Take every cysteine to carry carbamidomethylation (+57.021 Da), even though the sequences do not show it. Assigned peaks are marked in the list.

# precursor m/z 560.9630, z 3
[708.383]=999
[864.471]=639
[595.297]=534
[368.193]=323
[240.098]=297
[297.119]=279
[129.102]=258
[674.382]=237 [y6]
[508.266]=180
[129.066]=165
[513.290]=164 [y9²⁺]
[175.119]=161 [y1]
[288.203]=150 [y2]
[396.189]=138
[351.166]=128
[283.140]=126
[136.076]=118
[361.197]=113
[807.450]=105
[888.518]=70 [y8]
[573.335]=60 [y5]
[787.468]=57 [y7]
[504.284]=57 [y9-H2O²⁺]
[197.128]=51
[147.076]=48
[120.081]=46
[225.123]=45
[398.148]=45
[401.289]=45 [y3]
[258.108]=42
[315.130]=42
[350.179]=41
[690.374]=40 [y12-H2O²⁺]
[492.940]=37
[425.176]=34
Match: EGPCLVHTITGDLLR
How sure: 0.99
Mods: only the fixed ones; Molecular formula: C72H121N21O23S; Error: +0.4 ppm; Backbone bonds with an ion: 8 of 14; Residues the ladder does not order: E1-V6, G11-D12
Probable second peptide in the scan: EQGVLSFWR (2+), giving 258.108 b2, 315.130 b3, 361.197 y2, 508.266 y3, 595.297 y4, 708.383 y5, 807.450 y6, 864.471 y7

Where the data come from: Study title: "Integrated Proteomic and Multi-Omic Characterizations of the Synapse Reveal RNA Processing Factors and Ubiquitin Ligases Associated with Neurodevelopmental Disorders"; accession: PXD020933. Species listed for the study: Homo sapiens and Mus musculus. Sample details: material: fetal cortex; time: third trimester; extract: postsynaptic density fraction. Peptides were produced with trypsin as the protease. Spectra from Q Exactive, fragmentation method HCD.